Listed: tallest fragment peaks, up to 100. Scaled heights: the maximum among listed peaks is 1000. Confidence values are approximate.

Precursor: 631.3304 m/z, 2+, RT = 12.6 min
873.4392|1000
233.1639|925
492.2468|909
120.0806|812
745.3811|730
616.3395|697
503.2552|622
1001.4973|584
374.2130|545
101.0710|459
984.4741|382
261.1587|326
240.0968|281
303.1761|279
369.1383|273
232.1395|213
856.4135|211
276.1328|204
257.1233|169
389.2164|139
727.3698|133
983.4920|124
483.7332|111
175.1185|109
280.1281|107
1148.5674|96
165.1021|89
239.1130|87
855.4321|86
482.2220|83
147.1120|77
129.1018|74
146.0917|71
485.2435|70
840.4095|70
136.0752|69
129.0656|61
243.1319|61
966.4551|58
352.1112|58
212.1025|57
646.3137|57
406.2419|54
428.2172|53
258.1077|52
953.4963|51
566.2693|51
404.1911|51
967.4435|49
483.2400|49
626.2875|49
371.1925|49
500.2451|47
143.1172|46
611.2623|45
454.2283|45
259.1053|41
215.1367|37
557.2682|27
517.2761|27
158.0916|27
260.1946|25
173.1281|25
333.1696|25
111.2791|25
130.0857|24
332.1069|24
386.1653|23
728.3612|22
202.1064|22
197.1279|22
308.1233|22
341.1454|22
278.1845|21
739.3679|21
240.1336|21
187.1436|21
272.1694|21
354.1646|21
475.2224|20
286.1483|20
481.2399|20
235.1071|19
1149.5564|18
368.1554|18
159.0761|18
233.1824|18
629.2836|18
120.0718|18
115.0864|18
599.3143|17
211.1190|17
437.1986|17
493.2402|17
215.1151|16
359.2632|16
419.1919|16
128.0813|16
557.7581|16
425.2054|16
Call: LFQQELEAAGR (99%)
Modifications: none | Bonds covered: 10 of 10 | From protein: J domain-containing protein (dnajc13, Q54LZ3) | Protein positions: 848-858 | Taxon: Dictyostelium discoideum
Peak identities: immonium Q at 101.0710, immonium F at 120.0806, int AG at 129.0656, y1-NH3 at 158.0916, y1 at 175.1185, y2-NH3 at 215.1151, int EL-CO at 215.1367, y2 at 232.1395, a2 at 233.1639, int QE-H2O at 240.0968, int EL at 243.1319, int QQ at 257.1233, int QE at 258.1077, b2 at 261.1587, int FQ at 276.1328, y3-NH3 at 286.1483, y3 at 303.1761, int QQE-H2O at 368.1554, int QEL at 371.1925, y4 at 374.2130, int QQE at 386.1653, b3 at 389.2164, int FQQ at 404.1911, y8-H2O 2+ at 428.2172, y5-H2O at 485.2435, y9-H2O 2+ at 492.2468, b4-NH3 at 500.2451, y5 at 503.2552, b4 at 517.2761, y10-NH3 2+ at 566.2693, y6-NH3 at 599.3143, y6 at 616.3395, b5 at 646.3137, y7-H2O at 727.3698, y7-NH3 at 728.3612, y7 at 745.3811, y8-H2O at 855.4321, y8-NH3 at 856.4135, y8 at 873.4392, y9-H2O at 983.4920, y9-NH3 at 984.4741, y9 at 1001.4973, y10 at 1148.5674

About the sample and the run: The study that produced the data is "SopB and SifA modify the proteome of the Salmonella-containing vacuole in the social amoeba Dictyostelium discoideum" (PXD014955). Organisms in this study: Dictyostelium discoideum and Salmonella enterica subsp. enterica serovar Typhimurium str. 14028S. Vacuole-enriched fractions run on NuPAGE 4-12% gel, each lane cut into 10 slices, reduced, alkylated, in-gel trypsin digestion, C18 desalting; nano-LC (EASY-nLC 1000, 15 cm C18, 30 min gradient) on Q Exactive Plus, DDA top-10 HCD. Sample details: fraction: gel slice 1. Digestion enzyme: trypsin. How were the ions fragmented? By HCD.